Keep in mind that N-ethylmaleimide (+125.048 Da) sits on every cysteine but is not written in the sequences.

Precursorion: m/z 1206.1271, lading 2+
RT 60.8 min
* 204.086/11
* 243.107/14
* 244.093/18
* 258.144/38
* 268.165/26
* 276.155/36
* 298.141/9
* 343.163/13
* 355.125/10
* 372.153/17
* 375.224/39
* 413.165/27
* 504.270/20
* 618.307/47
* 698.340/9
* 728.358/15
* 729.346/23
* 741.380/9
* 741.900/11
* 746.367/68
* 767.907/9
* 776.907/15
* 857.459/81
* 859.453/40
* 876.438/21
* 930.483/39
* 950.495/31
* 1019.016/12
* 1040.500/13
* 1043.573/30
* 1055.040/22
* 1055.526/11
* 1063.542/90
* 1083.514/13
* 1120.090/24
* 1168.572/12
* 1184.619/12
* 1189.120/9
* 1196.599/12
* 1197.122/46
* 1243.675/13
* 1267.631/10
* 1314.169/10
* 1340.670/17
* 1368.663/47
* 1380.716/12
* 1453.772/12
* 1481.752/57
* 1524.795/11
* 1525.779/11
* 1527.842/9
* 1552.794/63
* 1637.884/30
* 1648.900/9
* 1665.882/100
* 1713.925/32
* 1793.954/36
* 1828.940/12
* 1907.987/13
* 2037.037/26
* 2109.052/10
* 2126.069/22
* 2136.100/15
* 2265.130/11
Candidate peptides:
1) ATLPEADGERQSILAIQNEVEK (prob. 99%)
Mods: none | Formula: C102H171N29O38 | Calculated monoisotopic mass: 2410.2340 Da | Bonds covered: 17 of 21 | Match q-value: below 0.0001 | Species: Rattus norvegicus | Observed mass: 2410.240 Da | Order not shown by the fragments: A1-T2, P4-E5, G8-E9, S12-I13
Explained peaks: b16 = 1665.882, y19++ = 1063.542, y15++ = 857.459, y6 = 746.367, b15 = 1552.794, b14 = 1481.752, b13 = 1368.663, y5 = 618.307, prec-H2O++ = 1197.122, y7 = 859.453, y3 = 375.224, y8 = 930.483, y2-H2O = 258.144, b17 = 1793.954, y2 = 276.155, y15 = 1713.925, y17++ = 950.495, y9 = 1043.573, a16 = 1637.884, PEAD internal = 413.165, b3-H2O = 268.165, b19 = 2037.037, y20++ = 1120.090, y6-NH3 = 729.346, y19 = 2126.069, y19-NH3++ = 1055.040, y4 = 504.270, NE internal = 244.093, QNE internal = 372.153, b20 = 2136.100, y6-H2O = 728.358, b15++ = 776.907, QN internal = 243.107, NEV internal = 343.163, b10 = 1040.500, b18 = 1907.987, y11 = 1243.675, b11 = 1168.572, b19++ = 1019.016, y16 = 1828.940, a14 = 1453.772, a15 = 1524.795, b21 = 2265.130, y19-NH3 = 2109.052, b7 = 698.340, y13 = 1527.842, b15-H2O++ = 767.907, b14++ = 741.380, PEA internal = 298.141

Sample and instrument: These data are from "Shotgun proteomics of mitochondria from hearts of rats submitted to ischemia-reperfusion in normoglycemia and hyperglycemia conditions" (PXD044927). The specimen is from Rattus norvegicus. Sample details: material: cardiac mitochondria; treatment: ex vivo ischemia-reperfusion; medium: hyperglycemic Krebs-Henseleit buffer. enzyme=trypsin. Which instrument? Q Exactive HF.